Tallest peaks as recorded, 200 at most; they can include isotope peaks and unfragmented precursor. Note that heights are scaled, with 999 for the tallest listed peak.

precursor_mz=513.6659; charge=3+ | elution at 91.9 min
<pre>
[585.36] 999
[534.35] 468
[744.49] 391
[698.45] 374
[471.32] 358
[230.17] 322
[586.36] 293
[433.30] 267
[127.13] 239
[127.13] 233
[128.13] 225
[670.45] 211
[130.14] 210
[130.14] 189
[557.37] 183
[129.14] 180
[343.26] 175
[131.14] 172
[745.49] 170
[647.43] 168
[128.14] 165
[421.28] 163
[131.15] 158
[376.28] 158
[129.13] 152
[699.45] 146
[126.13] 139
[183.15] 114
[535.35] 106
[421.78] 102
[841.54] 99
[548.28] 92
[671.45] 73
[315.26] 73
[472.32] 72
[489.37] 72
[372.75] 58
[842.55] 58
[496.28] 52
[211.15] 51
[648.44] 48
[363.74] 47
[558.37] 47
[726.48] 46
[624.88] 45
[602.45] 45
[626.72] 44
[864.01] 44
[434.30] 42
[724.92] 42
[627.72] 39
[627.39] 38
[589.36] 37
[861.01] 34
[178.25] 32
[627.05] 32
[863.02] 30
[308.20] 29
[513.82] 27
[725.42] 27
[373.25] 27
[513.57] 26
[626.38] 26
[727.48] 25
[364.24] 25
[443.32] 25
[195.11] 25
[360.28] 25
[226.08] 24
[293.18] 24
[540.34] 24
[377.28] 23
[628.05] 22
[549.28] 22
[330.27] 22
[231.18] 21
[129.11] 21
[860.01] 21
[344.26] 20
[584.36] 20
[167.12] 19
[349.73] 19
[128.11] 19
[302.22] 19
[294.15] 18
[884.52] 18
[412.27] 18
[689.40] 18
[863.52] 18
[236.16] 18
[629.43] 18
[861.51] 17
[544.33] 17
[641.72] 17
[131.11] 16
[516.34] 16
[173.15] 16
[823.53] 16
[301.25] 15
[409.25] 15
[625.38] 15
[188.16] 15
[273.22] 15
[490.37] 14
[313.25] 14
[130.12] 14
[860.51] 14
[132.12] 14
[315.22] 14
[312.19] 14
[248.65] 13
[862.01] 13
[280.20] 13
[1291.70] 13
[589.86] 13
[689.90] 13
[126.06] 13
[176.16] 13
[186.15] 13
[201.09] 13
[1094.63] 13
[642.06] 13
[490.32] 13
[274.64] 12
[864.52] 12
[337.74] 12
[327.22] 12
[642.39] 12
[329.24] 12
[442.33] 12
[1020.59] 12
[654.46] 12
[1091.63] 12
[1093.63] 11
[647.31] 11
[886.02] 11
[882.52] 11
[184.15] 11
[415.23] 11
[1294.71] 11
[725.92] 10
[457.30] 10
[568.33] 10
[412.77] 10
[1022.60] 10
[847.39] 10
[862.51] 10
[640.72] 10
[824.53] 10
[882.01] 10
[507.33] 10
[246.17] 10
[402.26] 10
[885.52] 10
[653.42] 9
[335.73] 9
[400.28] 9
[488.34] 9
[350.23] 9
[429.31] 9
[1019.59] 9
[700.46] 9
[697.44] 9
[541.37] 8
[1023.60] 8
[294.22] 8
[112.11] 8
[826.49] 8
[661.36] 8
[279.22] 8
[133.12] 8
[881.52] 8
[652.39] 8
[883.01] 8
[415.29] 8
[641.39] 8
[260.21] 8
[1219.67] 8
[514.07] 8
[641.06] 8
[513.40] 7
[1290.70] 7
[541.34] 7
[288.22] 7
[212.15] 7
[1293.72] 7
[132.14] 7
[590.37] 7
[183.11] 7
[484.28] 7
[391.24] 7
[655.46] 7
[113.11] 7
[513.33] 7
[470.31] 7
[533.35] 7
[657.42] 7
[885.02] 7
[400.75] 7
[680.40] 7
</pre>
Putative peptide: [TMT6plex]-IQNLPPLTGK[TMT6plex]
ID confidence: 99%
Modifications: a TMT 6/10/11-plex tag on the N-terminus and a TMT 6/10/11-plex tag on K10
Elemental formula: C65[13C]8H125N15[15N]2O18
Mass error: +10.5 ppm
Explained intensity: 79%
From protein: GHMP kinase (Dhaf_1308, B8G246)
Position in protein: 83-92
Species: Desulfitobacterium hafniense
Precursor neutral mass: 1537.976 Da
Interpreted peaks: y1 at 376.28; y2 at 433.30; y3 at 534.35; y4 at 647.43; y5 at 744.49; y5++ at 372.75; y6 at 841.54; y6++ at 421.28; b1 at 343.26; b2 at 471.32; b3 at 585.36; b4 at 698.45; y2-H2O at 415.29; y3-H2O at 516.34; y4-H2O at 629.43; y4-H2O++ at 315.22; y5-H2O at 726.48; y5-H2O++ at 363.74; y6-H2O at 823.53; y6-H2O++ at 412.27; b3-NH3 at 568.33; a1 at 315.26; a2 at 443.32; a3 at 557.37; a4 at 670.45; internal-PP-CO at 167.12; internal-LP-CO at 183.15; internal-PP at 195.11; internal-LP at 211.15; internal-LPP at 308.20; internal-PLT at 312.19; internal-PPLT at 409.25; tag ion at 230.17; tag reporter at 126.13; tag reporter at 127.13; tag reporter at 127.13; tag reporter at 128.13; tag reporter at 128.14; tag reporter at 129.13; tag reporter at 129.14; tag reporter at 130.14; tag reporter at 130.14; tag reporter at 131.14; tag reporter at 131.15; tag reporter iso1 at 132.14; internal-LP-CO iso1 at 184.15; internal-LP iso1 at 212.15; tag ion iso1 at 231.18; b1 iso1 at 344.26; y5-H2O++ iso1 at 364.24; y5++ iso1 at 373.25; y1 iso1 at 377.28; y6-H2O++ iso1 at 412.77; y6++ iso1 at 421.78; y2 iso1 at 434.30; b2 iso1 at 472.32; y3 iso1 at 535.35; a3 iso1 at 558.37; b3 iso1 at 586.36; y4 iso1 at 648.44; a4 iso1 at 671.45; b4 iso1 at 699.45; b4 iso2 at 700.46; y5-H2O iso1 at 727.48; y5 iso1 at 745.49; y6-H2O iso1 at 824.53; y6 iso1 at 842.55

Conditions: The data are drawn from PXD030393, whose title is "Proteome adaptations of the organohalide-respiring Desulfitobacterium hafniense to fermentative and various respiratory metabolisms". Sample origin: Desulfitobacterium hafniense DCB-2. Recorded for this sample: strain: DCB-2; material: cells; extract: OFF-Gel peptide fraction; fraction: 12. The peptides result from digestion with trypsin. The mass spectrometer used was Orbitrap Fusion Lumos, with HCD as the fragmentation method.